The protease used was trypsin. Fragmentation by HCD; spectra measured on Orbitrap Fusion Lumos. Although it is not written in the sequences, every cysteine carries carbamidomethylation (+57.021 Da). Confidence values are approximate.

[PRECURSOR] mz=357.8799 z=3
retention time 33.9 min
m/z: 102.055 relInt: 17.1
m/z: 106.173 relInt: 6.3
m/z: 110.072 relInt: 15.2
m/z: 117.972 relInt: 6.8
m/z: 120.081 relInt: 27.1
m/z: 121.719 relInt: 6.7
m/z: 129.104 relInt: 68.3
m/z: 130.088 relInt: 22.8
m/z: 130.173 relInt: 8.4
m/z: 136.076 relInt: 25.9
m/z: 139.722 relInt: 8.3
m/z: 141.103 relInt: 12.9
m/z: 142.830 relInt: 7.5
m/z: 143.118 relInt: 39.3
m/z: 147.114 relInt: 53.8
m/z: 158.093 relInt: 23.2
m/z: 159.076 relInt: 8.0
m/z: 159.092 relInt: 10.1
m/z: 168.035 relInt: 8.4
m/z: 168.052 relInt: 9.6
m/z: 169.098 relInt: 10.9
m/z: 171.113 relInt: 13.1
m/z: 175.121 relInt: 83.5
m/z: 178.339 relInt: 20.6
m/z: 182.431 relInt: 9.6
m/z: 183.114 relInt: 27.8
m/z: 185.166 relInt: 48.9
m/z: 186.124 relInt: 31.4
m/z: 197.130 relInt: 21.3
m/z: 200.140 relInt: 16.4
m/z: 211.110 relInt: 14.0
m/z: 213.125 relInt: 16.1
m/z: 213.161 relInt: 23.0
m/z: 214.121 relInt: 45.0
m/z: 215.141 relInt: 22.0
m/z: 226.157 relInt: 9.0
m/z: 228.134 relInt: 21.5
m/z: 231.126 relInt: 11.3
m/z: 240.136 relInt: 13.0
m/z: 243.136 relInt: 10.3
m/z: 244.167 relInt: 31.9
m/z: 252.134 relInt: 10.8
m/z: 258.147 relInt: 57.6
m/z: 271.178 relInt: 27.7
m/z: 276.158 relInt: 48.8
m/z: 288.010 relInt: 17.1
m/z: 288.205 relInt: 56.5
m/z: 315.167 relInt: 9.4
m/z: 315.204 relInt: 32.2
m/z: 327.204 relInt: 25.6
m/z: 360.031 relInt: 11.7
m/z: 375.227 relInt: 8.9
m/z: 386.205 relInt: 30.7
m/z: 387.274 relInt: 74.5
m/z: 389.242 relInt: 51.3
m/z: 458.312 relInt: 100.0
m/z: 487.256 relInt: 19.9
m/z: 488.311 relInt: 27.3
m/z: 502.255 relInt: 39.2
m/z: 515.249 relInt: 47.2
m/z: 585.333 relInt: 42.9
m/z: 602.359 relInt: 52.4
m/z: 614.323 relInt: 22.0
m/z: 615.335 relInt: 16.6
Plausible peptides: {"KADAEVAVLR": "secure, 99%"}
Chemical formula: C46H82N14O15
Calculated monoisotopic mass: 1070.6084 Da
Precursor mass error: +8.8 ppm
Bond coverage: 8 of 9
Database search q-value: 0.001
Measured neutral mass: 1070.618 Da
Order not fixed by the main ion series: K1-A2
Fragment annotation:
m/z: 102.055 relInt: 17.1 label: Imm-E
m/z: 106.173 relInt: 6.3 label: ?
m/z: 110.072 relInt: 15.2 label: ?
m/z: 117.972 relInt: 6.8 label: ?
m/z: 120.081 relInt: 27.1 label: ?
m/z: 121.719 relInt: 6.7 label: ?
m/z: 129.104 relInt: 68.3 label: ?
m/z: 130.088 relInt: 22.8 label: ?
m/z: 130.173 relInt: 8.4 label: ?
m/z: 136.076 relInt: 25.9 label: ?
m/z: 139.722 relInt: 8.3 label: ?
m/z: 141.103 relInt: 12.9 label: ?
m/z: 142.830 relInt: 7.5 label: ?
m/z: 143.118 relInt: 39.3 label: ?
m/z: 147.114 relInt: 53.8 label: ?
m/z: 158.093 relInt: 23.2 label: y1-NH3
m/z: 159.076 relInt: 8.0 label: ?
m/z: 159.092 relInt: 10.1 label: ?
m/z: 168.035 relInt: 8.4 label: ?
m/z: 168.052 relInt: 9.6 label: ?
m/z: 169.098 relInt: 10.9 label: ?
m/z: 171.113 relInt: 13.1 label: ?
m/z: 175.121 relInt: 83.5 label: y1
m/z: 178.339 relInt: 20.6 label: ?
m/z: 182.431 relInt: 9.6 label: ?
m/z: 183.114 relInt: 27.8 label: b2-NH3
m/z: 185.166 relInt: 48.9 label: ?
m/z: 186.124 relInt: 31.4 label: ?
m/z: 197.130 relInt: 21.3 label: ?
m/z: 200.140 relInt: 16.4 label: b2
m/z: 211.110 relInt: 14.0 label: ?
m/z: 213.125 relInt: 16.1 label: ?
m/z: 213.161 relInt: 23.0 label: ?
m/z: 214.121 relInt: 45.0 label: ?
m/z: 215.141 relInt: 22.0 label: ?
m/z: 226.157 relInt: 9.0 label: ?
m/z: 228.134 relInt: 21.5 label: ?
m/z: 231.126 relInt: 11.3 label: ?
m/z: 240.136 relInt: 13.0 label: ?
m/z: 243.136 relInt: 10.3 label: ?
m/z: 244.167 relInt: 31.9 label: ?
m/z: 252.134 relInt: 10.8 label: ?
m/z: 258.147 relInt: 57.6 label: ?
m/z: 271.178 relInt: 27.7 label: y2-NH3
m/z: 276.158 relInt: 48.8 label: ?
m/z: 288.010 relInt: 17.1 label: ?
m/z: 288.205 relInt: 56.5 label: y2
m/z: 315.167 relInt: 9.4 label: b3
m/z: 315.204 relInt: 32.2 label: ?
m/z: 327.204 relInt: 25.6 label: ?
m/z: 360.031 relInt: 11.7 label: ?
m/z: 375.227 relInt: 8.9 label: ?
m/z: 386.205 relInt: 30.7 label: b4
m/z: 387.274 relInt: 74.5 label: y3
m/z: 389.242 relInt: 51.3 label: ?
m/z: 458.312 relInt: 100.0 label: y4
m/z: 487.256 relInt: 19.9 label: a5
m/z: 488.311 relInt: 27.3 label: ?
m/z: 502.255 relInt: 39.2 label: ?
m/z: 515.249 relInt: 47.2 label: b5
m/z: 585.333 relInt: 42.9 label: ?
m/z: 602.359 relInt: 52.4 label: ?
m/z: 614.323 relInt: 22.0 label: b6
m/z: 615.335 relInt: 16.6 label: ?